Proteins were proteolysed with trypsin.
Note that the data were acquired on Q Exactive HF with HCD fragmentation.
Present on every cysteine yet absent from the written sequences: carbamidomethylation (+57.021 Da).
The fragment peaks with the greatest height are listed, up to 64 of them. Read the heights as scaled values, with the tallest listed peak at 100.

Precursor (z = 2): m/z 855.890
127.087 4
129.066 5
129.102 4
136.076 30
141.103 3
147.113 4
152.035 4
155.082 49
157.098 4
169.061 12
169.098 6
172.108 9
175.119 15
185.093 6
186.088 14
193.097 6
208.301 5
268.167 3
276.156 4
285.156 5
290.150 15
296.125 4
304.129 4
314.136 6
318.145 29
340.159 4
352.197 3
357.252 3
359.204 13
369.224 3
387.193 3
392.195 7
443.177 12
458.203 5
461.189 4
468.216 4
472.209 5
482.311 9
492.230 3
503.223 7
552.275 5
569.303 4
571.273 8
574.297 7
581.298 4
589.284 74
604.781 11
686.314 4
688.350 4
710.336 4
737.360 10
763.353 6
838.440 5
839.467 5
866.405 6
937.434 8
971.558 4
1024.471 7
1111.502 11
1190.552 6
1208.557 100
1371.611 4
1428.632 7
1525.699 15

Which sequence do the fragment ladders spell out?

Precursor: m/z 855.890; charge: 2+; neutral mass: 1709.765 Da.

For the y series, read from the C-terminus and start from water plus a proton (19.018):
y1 175.119: +156.101 = R
y3 359.204: +184.085 = possibly P + S
y5 574.297: +215.093 = possibly N + T, or Q + S
y6 737.360: +163.063 = Y
y7 866.405: +129.045 = E
y8 937.434: +71.029 = A
y9 1024.471: +87.037 = S
y10 1111.502: +87.031 = S
y11 1208.557: +97.055 = P
y12 1371.611: +163.054 = Y
y13 1428.632: +57.021 = G
y14 1525.699: +97.067 = P
Final y -> MH+: 185.07 = possibly A + N, or G + Q

The b-ion series, read from the N-terminus, with a start of 1.007 (one proton):
b2 186.088: +185.081 = possibly A + N, or G + Q
b4 340.159: +154.071 = possibly G + P
b5 503.223: +163.064 = Y

What the steps support is <185.081>PGYPSSAEY<215.093><184.085>R; they leave the rest open.

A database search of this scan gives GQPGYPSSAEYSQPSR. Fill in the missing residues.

GQ weighs 185.080, for the gap of 185.081.
SQ weighs 215.091, for the gap of 215.093.
PS weighs 184.085, for the gap of 184.085.
Peptide mass: 1709.765 Da (calculated).

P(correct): 99%
Assigned peaks: 127.087 int. PG-CO | 136.076 imm Y | 155.082 int. PG | 157.098 int. PS-CO | 169.061 b2-NH3 | 175.119 y1 | 185.093 int. PS | 186.088 b2 | 318.145 int. PGY | 340.159 b4 | 359.204 y3 | 503.223 b5 | 574.297 y5 | 604.781 y11(2+) | 686.314 y12(2+) | 737.360 y6 | 763.353 y14(2+) | 866.405 y7 | 937.434 y8 | 1024.471 y9 | 1111.502 y10 | 1190.552 y11-H2O | 1208.557 y11 | 1371.611 y12 | 1428.632 y13 | 1525.699 y14